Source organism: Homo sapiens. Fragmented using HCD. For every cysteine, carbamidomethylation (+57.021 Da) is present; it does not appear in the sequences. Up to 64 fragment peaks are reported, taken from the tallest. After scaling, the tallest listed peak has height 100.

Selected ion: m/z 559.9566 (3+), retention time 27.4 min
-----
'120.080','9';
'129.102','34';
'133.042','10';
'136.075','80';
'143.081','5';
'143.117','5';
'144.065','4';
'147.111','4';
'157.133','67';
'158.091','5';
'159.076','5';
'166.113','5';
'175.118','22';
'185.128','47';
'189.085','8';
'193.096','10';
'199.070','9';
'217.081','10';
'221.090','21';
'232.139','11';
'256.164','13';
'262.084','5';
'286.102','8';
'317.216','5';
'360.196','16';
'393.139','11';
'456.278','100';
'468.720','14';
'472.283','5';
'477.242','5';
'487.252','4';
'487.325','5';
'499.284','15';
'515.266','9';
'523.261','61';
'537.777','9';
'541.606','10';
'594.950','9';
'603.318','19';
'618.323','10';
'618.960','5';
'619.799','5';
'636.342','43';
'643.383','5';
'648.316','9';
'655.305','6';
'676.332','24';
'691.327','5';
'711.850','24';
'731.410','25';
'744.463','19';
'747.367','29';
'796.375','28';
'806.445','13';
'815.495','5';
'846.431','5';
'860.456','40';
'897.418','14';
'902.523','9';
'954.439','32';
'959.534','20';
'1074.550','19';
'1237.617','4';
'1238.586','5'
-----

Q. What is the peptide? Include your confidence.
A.
  ALAAGGYDVEKNNSRI [99%]

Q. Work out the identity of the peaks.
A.
| m/z | ion |
|---|---|
| 136.075 | immonium Y |
| 157.133 | a(2) |
| 185.128 | b(2) |
| 256.164 | b(3) |
| 393.139 | internal-GGYD |
| 537.777 | y(9)^2 |
| 603.318 | y(5) |
| 676.332 | y(12)^2 |
| 711.850 | y(13)^2 |
| 731.410 | y(6) |
| 747.367 | y(14)^2 |
| 860.456 | y(7) |
| 1074.550 | y(9) |
| 1237.617 | y(10) |